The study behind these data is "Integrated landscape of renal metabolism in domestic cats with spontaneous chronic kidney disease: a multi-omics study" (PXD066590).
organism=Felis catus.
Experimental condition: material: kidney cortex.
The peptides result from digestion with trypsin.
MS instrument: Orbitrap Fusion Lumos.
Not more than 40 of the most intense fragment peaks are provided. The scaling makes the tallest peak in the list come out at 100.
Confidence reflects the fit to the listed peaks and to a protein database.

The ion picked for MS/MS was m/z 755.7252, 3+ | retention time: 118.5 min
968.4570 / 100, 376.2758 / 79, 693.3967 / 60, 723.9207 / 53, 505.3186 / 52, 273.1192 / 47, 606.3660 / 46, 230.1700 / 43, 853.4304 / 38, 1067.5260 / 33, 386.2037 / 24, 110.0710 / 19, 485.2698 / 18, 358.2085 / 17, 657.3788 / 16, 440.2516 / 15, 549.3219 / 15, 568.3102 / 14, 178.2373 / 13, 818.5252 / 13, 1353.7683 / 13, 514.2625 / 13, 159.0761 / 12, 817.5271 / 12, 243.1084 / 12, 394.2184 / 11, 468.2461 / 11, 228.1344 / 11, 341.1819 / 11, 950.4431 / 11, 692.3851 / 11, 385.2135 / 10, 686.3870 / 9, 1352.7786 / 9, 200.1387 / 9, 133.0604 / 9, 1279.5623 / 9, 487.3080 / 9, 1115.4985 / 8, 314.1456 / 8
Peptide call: TGNLVSLSAQNLVDC(+57.02)STEK(+229.16)
Chance of being right: 99%
Mods: carbamidomethylation on C15 and a TMT 6/10/11-plex tag on K19 | Elemental formula: C91[13C]4H162N25[15N]O35S | Error: +0.7 ppm | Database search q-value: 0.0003 | Organism: Felis catus | Precursor neutral mass: 2264.154 Da
Peaks accounted for: 159.0761 (b2), 200.1387 (NL-CO internal), 228.1344 (NL internal), 230.1700 (intact tag), 243.1084 (QN internal), 273.1192 (b3), 314.1456 (AQN internal), 358.2085 (a4), 376.2758 (y1), 386.2037 (b4), 468.2461 (b5-NH3), 485.2698 (b5), 487.3080 (y2-H2O), 505.3186 (y2), 606.3660 (y3), 693.3967 (y4), 853.4304 (y5), 950.4431 (y6-H2O), 968.4570 (y6), 1067.5260 (y7)